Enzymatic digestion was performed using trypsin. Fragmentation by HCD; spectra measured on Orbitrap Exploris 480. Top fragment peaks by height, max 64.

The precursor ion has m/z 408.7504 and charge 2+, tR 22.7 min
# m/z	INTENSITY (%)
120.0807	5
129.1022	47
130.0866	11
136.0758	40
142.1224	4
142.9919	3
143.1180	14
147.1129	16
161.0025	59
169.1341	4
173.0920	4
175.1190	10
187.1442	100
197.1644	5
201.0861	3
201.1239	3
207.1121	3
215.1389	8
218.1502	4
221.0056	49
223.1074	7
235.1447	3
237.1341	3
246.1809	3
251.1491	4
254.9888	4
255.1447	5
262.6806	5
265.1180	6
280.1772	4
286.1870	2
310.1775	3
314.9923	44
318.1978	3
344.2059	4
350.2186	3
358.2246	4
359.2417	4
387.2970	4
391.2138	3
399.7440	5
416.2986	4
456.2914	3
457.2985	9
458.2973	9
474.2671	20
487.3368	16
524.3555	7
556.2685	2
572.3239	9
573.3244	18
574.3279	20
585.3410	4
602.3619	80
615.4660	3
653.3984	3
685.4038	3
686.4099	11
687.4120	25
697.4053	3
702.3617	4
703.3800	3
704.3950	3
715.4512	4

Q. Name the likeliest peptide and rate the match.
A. TIDALRK
Confidence in the match: fairly high

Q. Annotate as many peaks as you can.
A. y1-18 (129.1022), y1-17 (130.0866), y1 (147.1129), a2 (187.1442), b2 (215.1389), y2-17 (286.1870), y6^2 (358.2246), parent-18^2 (399.7440), y3 (416.2986), y4 (487.3368), y5-17 (585.3410), y5 (602.3619), y6 (715.4512)

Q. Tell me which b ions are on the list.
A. b2.

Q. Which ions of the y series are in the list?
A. y1, y3, y4, y5 and y6.

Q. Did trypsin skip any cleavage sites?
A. 1; cleavage was missed after R6.

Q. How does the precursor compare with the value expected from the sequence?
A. Theory gives m/z 408.7505; the error is then -0.3 ppm.